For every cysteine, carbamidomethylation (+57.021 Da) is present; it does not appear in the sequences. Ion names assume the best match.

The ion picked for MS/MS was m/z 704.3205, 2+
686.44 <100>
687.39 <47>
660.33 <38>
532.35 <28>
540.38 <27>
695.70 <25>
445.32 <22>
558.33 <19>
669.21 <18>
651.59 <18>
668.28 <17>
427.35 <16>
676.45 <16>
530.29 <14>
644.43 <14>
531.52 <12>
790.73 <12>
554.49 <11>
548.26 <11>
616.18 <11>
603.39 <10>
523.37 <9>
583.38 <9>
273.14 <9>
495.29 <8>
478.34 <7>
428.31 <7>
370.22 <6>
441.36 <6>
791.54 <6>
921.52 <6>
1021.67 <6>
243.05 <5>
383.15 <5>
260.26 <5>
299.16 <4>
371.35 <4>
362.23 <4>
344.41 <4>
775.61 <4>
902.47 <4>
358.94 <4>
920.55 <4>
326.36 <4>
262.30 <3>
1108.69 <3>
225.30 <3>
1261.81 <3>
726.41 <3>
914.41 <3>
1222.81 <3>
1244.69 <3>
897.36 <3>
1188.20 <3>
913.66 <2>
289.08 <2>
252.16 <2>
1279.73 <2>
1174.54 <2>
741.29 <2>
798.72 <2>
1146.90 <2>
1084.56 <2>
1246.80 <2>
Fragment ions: 262.30 -> y2, 548.26 -> y5, 676.45 -> y6, 920.55 -> y8, 1021.67 -> y9, 1108.69 -> y10, 669.21 -> y12²⁺, 530.29 -> y5-H2O, 902.47 -> y8-H2O, 370.22 -> b4-NH3, 914.41 -> b9-NH3
Potential peptides: {"ANNSTEDKASQDK": "confident"}
Formula: C54H90N18O26; Bond coverage: 7 of 12; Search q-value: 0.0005; Source protein: Elastin-binding protein EbpS (ebpS, A6QH29); Location: 243-255; Taxon: Staphylococcus aureus; Order not shown by the fragments: E6-D7, A9-Q11, D12-K13

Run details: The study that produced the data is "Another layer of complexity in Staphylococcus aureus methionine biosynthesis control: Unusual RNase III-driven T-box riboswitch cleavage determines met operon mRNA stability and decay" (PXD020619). In terms of species, the sample is from Staphylococcus aureus subsp. aureus str. Newman. Sample details: strain: Newman; material: cells; medium: chemically defined medium without methionine; treatment: methionine addition after methionine deprivation; dose: 10 mM methionine. The protease used was trypsin. Fragment tolerance: 0.5 m/z.